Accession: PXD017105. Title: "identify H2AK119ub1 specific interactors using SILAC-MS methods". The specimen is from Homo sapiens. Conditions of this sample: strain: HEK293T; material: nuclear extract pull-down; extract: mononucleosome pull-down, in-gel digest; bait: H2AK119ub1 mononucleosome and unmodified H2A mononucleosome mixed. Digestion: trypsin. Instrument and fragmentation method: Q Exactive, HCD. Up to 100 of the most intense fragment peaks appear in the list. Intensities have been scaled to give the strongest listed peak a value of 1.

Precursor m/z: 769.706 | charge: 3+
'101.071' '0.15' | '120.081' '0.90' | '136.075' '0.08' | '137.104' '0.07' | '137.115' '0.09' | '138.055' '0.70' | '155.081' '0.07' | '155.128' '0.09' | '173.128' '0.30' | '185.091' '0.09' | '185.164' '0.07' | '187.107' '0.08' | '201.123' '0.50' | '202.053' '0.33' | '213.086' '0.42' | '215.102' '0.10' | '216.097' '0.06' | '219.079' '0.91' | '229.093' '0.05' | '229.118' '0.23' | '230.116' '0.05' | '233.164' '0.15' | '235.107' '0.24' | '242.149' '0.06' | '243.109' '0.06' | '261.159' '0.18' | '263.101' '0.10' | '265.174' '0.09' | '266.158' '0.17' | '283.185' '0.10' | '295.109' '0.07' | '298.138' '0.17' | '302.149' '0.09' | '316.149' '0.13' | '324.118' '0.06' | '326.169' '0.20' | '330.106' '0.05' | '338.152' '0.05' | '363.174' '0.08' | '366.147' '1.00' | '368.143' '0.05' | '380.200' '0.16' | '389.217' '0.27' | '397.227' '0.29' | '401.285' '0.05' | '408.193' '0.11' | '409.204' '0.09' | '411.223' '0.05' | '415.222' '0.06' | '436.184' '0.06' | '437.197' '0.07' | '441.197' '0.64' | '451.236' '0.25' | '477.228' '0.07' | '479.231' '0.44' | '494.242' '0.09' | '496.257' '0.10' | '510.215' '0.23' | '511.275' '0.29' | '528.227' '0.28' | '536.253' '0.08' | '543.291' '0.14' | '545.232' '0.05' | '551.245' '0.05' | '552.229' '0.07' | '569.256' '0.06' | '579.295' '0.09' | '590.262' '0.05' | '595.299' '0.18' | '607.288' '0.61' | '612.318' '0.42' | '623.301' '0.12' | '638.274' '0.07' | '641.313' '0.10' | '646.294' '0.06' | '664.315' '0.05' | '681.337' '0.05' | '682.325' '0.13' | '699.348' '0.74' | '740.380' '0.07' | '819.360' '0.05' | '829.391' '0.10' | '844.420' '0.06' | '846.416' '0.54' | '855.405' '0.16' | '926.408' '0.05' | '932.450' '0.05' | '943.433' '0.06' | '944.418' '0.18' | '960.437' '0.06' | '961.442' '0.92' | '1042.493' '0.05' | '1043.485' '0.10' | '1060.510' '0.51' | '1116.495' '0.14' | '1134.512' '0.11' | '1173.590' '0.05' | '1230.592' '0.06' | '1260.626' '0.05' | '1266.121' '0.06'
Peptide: AM[Oxidation]FLQPDLDSLVDFSTNNQK[Label:13C(6)15N(2)]
Match confidence: confident
Other candidates: n/a
Theoretical neutral mass: 2306.0980 Da; Share of listed intensity explained: 81%; Measured neutral mass: 2306.096 Da
Ions assigned:
* 101.07 = Imm-Q
* 120.08 = Imm-F
* 137.12 = y1-H2O
* 155.08 = b2-CH4SO
* 155.13 = y1
* 173.13 = SL-CO internal
* 185.09 = PD-CO internal
* 187.11 = VD-CO internal
* 201.12 = SL internal
* 213.09 = PD internal
* 215.10 = VD internal
* 216.10 = TN internal
* 219.08 = b2
* 229.09 = NN internal
* 229.12 = DL internal
* 233.16 = FL-CO internal
* 235.11 = FS internal
* 242.15 = LQ internal
* 243.11 = NQ internal
* 261.16 = FL internal
* 263.10 = DF internal
* 265.17 = y2-H2O
* 266.16 = y2-NH3
* 283.19 = y2
* 295.11 = M[Oxidation]F internal
* 298.14 = LDS-H2O internal
* 302.15 = b3-CH4SO
* 316.15 = LDS internal
* 326.17 = PDL internal
* 338.15 = a3
* 366.15 = b3
* 380.20 = y3-NH3
* 389.22 = FLQ internal
* 397.23 = y3
* 408.19 = M[Oxidation]FL internal
* 441.20 = PDLD internal
* 451.24 = a4
* 479.23 = b4
* 494.24 = y4-NH3
* 511.28 = y4
* 528.23 = PDLDS internal
* 536.25 = M[Oxidation]FLQ internal
* 543.29 = b5-CH4SO
* 579.30 = a5
* 590.26 = b5-NH3
* 607.29 = b5
* 612.32 = y5
* 641.31 = PDLDSL internal
* 681.34 = y6-H2O
* 682.33 = y6-NH3
* 699.35 = y6
* 819.36 = b7
* 829.39 = y7-NH3
* 846.42 = y7
* 932.45 = b8
* 943.43 = y8-H2O
* 944.42 = y8-NH3
* 961.44 = y8
* 1042.49 = y9-H2O
* 1043.49 = y9-NH3
* 1060.51 = y9
* 1116.50 = b10-H2O
* 1134.51 = b10
* 1173.59 = y10
* 1260.63 = y11